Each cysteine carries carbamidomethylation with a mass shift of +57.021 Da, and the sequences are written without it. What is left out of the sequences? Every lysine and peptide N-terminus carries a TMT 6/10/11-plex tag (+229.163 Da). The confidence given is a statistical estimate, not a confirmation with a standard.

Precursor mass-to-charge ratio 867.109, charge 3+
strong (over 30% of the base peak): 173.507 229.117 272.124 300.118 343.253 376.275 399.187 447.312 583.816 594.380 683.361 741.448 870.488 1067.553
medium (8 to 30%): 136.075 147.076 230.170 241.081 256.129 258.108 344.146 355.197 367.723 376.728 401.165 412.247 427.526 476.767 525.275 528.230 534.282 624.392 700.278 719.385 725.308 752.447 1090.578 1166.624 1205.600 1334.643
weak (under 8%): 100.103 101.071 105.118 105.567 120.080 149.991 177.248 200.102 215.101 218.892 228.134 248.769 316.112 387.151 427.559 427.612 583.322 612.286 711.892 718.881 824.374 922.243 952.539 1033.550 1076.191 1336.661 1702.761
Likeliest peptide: LPPSQAEDVQAALVALM[Oxidation]SQEEQ
Confidence: fairly confident, 90%
PTMs: oxidation on M17 | Calculated monoisotopic mass: 2598.3050 Da | Share of listed intensity explained: 14% | Bond coverage: 6 of 21 | From protein: GDP-D-glucose phosphorylase 1 (GDPGP1, Q6ZNW5) | Residues: 364-385 | Organism: Homo sapiens | Residues the ladder does not order: P2-S4, A6-D8, Q10-E21
What each peak is: y1+ 147.08, b1+ 343.25, b4+ 624.39, b5+ 752.45, b8+ 1067.55, b9+ 1166.62, y2-H2O+ 258.11, y3-H2O+ 387.15, imm. Q 101.07, tag ion 230.17

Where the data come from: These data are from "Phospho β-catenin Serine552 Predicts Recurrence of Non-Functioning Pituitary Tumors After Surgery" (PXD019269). Sample species: Homo sapiens. The enzyme used for digestion was trypsin. Which instrument and fragmentation? LTQ Orbitrap and HCD.